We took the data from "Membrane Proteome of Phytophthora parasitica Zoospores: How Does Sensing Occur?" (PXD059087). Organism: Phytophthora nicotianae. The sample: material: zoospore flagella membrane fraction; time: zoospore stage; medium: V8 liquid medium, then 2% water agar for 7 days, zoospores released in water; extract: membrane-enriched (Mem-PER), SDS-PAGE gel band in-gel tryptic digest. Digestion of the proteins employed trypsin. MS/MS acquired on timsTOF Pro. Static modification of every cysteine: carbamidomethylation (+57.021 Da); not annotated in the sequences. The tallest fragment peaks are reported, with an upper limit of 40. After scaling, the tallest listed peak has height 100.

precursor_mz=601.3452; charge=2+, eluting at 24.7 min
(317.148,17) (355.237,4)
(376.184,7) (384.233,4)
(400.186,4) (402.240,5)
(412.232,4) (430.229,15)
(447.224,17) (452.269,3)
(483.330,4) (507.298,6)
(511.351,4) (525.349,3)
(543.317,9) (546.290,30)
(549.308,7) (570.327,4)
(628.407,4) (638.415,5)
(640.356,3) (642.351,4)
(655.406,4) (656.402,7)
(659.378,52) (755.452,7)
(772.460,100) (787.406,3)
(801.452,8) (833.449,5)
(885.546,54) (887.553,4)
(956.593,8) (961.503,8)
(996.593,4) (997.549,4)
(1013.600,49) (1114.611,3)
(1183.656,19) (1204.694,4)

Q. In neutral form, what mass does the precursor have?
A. Result 1200.676 Da; calc: (m/z − 1.00728) × 2.

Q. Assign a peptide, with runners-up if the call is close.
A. STGAILLVANDK
Estimated confidence: 99%

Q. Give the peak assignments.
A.
mz,ion
317.148,b4
355.237,internal GAIL
376.184,y3
400.186,internal VAND
402.240,a5
430.229,b5
447.224,y4
507.298,y10++
543.317,b6
546.290,y5
549.308,y11-NH3++
628.407,a7
642.351,y6-NH3
656.402,b7
659.378,y6
772.460,y7
885.546,y8
956.593,y9
996.593,y10-NH3
1013.600,y10

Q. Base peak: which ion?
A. At m/z 772.460: y7, corresponding to the last 7 residues (LLVANDK), charge 1+.

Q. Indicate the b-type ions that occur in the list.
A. b4, b5, b6 and b7.